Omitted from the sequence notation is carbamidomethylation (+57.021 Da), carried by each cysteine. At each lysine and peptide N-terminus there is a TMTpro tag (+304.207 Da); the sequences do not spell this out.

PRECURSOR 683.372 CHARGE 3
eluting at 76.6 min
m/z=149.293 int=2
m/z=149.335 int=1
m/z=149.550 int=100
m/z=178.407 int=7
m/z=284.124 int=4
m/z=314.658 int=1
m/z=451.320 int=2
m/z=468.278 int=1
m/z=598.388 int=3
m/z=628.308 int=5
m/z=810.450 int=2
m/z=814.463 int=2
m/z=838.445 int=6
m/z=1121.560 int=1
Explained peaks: 451.320: y1 +K, 598.388: y2 +F, 814.463: y4 +SE, 468.278: b1 +Y, 628.308: b2 +C, 838.445: b4 +PL, 1121.560: b7 +PAD, 810.450: a4
Putative IDs:
1. YCPLPADLSEFK	0.90
Modifications: only the fixed ones
Monoisotopic mass: 2047.0945 Da
Matched intensity: 16%
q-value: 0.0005
From protein: Poly(A)-specific ribonuclease PARN (PARN, O95453)
Organism: Homo sapiens
Neutral mass: 2047.094 Da
Cleavage: one end was not made by the enzyme

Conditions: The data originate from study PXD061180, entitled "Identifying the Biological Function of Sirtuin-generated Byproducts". Source species: Homo sapiens. The sample: strain: HCT116; material: cell lysate; extract: soluble fraction after 48-58 °C heat gradient; multiplexed treatments: water control, O-acetyl-ADP-ribose, ADP-ribose, nicotinamide, NAD, AMP (1 mM each). Digestion protease: trypsin. These are HCD spectra acquired on Orbitrap Fusion Lumos.